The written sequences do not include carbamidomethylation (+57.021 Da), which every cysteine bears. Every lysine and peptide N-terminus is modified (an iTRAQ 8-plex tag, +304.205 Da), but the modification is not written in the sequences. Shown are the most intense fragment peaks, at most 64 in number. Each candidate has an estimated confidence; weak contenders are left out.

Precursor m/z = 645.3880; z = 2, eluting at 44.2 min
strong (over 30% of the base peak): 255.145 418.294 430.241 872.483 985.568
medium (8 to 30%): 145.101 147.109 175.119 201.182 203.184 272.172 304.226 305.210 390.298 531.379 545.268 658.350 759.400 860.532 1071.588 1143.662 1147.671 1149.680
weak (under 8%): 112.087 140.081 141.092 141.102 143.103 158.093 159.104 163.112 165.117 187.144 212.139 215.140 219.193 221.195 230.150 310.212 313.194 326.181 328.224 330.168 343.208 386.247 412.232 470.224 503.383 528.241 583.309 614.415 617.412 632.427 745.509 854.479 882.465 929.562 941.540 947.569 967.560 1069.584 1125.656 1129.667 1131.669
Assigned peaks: y4 430.241; y2-NH3 255.145; b1 418.294; y8 872.483; y7 759.400; y2 272.172; y1 175.119; b2 531.379; y5 545.268; b5 860.532; intact tag 305.210; y6 658.350; a1 390.298; immonium R-NH3 112.087; b3-H2O 614.415; b3 632.427; y3 343.208; y1-NH3 158.093; internal-LT 215.140; y3-NH3 326.181; b6 947.569; y4-H2O 412.232; y5-NH3 528.241; b6-H2O 929.562; internal-LT-CO 187.144; internal-LTL-H2O 310.212; b4 745.509; internal-TLN(+0.98) 330.168; a2 503.383; y8-H2O 854.479; internal-LTL 328.224
Top hit: LLTLN(+0.98)SAPR
Est. probability: 99%
Calculated mass: 1288.7658 Da
Explained intensity: 62%
Bonds covered: 8 of 8
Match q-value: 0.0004
Protein: Amine oxidase (LOC102169793, A0A452F378)
Protein positions: 207-215
Organism: Capra hircus
Precursor neutral mass: 1288.761 Da
Residues whose order the peaks leave open: none

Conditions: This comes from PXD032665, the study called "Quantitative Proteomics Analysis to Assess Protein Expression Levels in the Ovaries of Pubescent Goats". Sample source (organism): Capra hircus. Conditions of this sample: strain: Anhui white goat; material: ovary; itraq mix: prepubertal and pubertal ovaries. The peptides come from proteins digested with trypsin. The instrument was Q Exactive HF.